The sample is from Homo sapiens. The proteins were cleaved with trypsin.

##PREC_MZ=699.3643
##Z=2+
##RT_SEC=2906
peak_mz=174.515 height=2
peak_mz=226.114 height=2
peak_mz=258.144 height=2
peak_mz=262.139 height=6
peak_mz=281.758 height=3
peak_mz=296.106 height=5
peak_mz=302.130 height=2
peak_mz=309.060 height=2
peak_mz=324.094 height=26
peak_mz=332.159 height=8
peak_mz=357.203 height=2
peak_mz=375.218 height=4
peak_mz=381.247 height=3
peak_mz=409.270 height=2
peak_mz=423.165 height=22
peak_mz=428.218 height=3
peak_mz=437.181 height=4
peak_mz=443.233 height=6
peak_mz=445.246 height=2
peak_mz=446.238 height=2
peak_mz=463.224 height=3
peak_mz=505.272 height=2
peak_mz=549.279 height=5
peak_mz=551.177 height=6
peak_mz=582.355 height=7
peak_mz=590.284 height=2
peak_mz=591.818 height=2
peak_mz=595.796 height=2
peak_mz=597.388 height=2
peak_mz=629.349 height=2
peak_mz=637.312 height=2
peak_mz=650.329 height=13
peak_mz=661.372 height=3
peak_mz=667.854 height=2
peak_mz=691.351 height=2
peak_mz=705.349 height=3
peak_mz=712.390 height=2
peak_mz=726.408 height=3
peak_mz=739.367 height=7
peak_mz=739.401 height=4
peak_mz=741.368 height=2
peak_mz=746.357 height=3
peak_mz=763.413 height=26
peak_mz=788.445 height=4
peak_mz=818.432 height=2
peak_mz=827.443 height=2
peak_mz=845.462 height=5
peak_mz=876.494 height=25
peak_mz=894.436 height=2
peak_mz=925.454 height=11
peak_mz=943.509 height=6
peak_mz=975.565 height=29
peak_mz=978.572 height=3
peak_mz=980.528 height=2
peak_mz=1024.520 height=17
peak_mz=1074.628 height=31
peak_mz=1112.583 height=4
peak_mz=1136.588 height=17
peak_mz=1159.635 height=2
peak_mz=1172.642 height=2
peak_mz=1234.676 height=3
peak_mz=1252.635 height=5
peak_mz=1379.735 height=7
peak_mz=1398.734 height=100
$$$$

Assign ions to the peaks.
549.279 is y5, 650.329 is y6, 763.413 is y7, 876.494 is y8, 975.565 is y9, 1074.628 is y10, 324.094 is b2, 423.165 is b3, 296.106 is a2, 302.130 is TAE internal

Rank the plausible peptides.
YC(+57.02)VVLLTAETTK
Confidence: 0.99

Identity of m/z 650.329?
Peak m/z 650.329 -> y6: the last 6 residues (TAETTK), charge 1+.

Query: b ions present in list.
b2 and b3.